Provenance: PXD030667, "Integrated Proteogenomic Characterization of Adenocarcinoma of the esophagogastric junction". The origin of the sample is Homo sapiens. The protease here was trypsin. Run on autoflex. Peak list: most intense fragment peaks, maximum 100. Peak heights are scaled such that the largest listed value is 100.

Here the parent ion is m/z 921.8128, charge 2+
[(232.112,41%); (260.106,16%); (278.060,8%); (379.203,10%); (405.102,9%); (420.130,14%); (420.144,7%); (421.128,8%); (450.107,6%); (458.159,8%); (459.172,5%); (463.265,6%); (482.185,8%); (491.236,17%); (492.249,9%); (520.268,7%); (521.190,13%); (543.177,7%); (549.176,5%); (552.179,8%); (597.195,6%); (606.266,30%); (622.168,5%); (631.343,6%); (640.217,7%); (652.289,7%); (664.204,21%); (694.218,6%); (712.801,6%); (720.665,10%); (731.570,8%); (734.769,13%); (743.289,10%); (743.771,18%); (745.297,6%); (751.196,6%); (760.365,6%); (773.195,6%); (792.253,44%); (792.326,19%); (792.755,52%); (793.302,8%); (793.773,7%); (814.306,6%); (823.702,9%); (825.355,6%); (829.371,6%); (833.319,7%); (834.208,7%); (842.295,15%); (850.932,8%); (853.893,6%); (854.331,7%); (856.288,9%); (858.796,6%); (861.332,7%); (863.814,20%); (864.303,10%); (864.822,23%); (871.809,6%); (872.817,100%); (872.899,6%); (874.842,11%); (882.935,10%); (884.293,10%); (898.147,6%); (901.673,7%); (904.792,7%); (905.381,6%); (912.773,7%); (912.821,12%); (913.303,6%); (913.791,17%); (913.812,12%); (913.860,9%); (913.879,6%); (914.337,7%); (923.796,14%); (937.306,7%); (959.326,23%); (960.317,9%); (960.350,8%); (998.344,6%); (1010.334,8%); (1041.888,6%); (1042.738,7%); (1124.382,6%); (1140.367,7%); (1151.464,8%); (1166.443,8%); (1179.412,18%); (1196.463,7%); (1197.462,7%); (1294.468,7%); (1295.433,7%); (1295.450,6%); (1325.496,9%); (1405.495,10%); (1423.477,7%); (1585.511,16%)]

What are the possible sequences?
1. C(+57.02)VC(+57.02)EDGYS(+79.97)GEDC(+57.02)GVR	very high

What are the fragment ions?
872.817 -> prec-H3PO4^2, 792.755 -> y13^2+i, 792.253 -> y13^2, 232.112 -> a2, 606.266 -> y5, 959.326 -> y8, 664.204 -> b5, 792.326 -> y7, 1179.412 -> y10, 491.236 -> y4, 260.106 -> b2, 420.130 -> b3, 913.812 -> prec-NH3^2+i, 884.293 -> b7, 856.288 -> a7, 1325.496 -> y12-H3PO4, 1010.334 -> b9-H3PO4, 1197.462 -> y11-H3PO4+i, 1423.477 -> y12, 1196.463 -> y11-H3PO4, 913.303 -> prec-NH3^2, 549.176 -> b4

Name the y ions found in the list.
y4, y5, y7, y8, y10, y12 and y13.

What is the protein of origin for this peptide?
Tenascin-X (TNXB, P22105), residues 574 to 588.

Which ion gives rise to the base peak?
m/z: 872.817 | Ion: prec-H3PO4^2 | Description: the whole peptide after loss of phosphoric acid

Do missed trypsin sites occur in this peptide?
No.